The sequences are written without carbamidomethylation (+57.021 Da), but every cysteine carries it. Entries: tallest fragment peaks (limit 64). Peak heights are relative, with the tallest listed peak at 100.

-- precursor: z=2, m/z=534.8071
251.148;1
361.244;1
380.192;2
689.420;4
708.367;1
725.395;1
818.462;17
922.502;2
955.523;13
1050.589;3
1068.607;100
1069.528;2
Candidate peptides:
* IHETNLK[hydroxyisobutyryl]K | 90%
PTMs: hydroxyisobutyrylation on K7 | Formula: C47H81N13O15 | Precursor error: +2.0 ppm | Measured neutral mass: 1067.600 Da | Order taken from the database: T4-L6
Fragment matches: y2 361.244; y5 689.420; y6 818.462; y7 955.523; b2 251.148; b3 380.192; b6 708.367; b7 922.502; precursor 1068.607

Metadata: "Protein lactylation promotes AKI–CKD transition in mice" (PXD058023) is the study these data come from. In terms of species, the sample is from Mus musculus. The proteins underwent trypsin digestion. MS instrument: timsTOF Pro. The peak lists were processed by MaxQuant, which moves fragments of known charge to their 1+ m/z.